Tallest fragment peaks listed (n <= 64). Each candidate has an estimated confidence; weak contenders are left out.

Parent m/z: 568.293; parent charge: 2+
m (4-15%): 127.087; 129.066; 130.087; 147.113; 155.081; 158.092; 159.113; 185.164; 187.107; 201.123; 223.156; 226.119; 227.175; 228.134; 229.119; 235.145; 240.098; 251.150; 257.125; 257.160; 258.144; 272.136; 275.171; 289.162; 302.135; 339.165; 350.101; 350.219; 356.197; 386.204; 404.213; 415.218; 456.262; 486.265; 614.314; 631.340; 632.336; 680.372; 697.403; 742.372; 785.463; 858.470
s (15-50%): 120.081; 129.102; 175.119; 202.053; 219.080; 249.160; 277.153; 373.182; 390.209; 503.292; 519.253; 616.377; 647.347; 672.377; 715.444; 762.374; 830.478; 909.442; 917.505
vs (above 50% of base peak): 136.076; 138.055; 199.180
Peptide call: AM[+15.9949]SDVIITNR
Estimated probability: 99%
PTMs: oxidation on M2 | Formula: C46H82N14O17S | Monoisotopic mass: 1134.5703 Da | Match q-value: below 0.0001 | Organism: Proteus mirabilis | Residues whose order the peaks leave open: A1-M2
Assignments: 175.119: y1+; 289.162: y2+; 390.209: y3+; 503.292: y4+; 616.377: y5+; 715.444: y6+; 830.478: y7+; 917.505: y8+; 219.080: b2+; 158.092: y1-NH3+; 272.136: y2-NH3+; 373.182: y3-NH3+; 486.265: y4-NH3+; 155.081: b2-CH4SO+; 302.135: internal SDV; 350.101: internal M[+15.9949]SD; 415.218: internal SDVI
Another precursor seems to contribute: LYVQQVEQK [z=2] - 147.113: y1+; 275.171: y2+; 277.153: b2+; 404.213: y3+; 631.340: y5+; 632.336: b5+; 858.470: y7+

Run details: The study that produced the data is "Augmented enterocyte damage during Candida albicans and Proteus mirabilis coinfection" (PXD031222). Species listed for the study: Candida albicans and Proteus mirabilis HI4320. Sample details: strain: HI4320; medium: KBM cell culture medium; treatment: none (unconditioned medium); time: 5 h. The proteins were cleaved with trypsin. Acquisition instrument: Q Exactive HF.